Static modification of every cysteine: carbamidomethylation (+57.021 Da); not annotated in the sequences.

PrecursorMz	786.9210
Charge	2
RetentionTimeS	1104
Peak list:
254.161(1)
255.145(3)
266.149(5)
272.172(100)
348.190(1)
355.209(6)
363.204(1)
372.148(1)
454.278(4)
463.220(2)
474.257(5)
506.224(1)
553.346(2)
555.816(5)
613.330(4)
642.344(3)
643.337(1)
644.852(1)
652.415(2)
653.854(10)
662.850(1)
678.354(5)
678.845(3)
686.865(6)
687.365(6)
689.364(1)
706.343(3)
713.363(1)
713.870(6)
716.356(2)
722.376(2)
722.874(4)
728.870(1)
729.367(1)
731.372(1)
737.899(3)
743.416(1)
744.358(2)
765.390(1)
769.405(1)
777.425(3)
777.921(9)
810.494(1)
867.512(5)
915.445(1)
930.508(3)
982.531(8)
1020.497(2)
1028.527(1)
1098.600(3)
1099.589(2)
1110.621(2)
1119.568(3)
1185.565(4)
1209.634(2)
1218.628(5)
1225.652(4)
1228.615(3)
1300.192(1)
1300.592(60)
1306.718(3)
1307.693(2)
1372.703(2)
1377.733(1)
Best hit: SLFDKDGSAVVVHAK
Confidence: 99%
Formula: C70H113N19O22
Error: -2.1 ppm
Share of listed intensity explained: 27%
Cleavages seen: 13 of 14
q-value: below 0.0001
Protein match: Superoxide dismutase [Cu-Zn] (sodC, Q1D024)
Organism: Myxococcus xanthus
Order not shown by the fragments: S8-A9
Peak identities: b3 348.190; y3 355.209; y4 454.278; b4 463.220; internal-FDKD 506.224; y5 553.346; y11++ 555.816; y12++ 613.330; y6 652.415; b13++ 678.354; y13++ 686.865; y13++ 13C 687.365; b6 706.343; b14++ 713.870; y14++ 743.416; prec-H2O++ 777.921; y8 810.494; y9 867.512; y10 982.531; b10 1020.497; y11 1110.621; b11 1119.568; b12 1218.628; y12 1225.652; y13 1372.703

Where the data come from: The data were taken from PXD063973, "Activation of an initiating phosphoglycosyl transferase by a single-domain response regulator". Sample: Myxococcus xanthus DK 1622. Conditions of this sample: strain: DK1622 background; material: cells. The digestion used trypsin. Acquisition details: instrument Orbitrap Exploris 480, fragmentation HCD.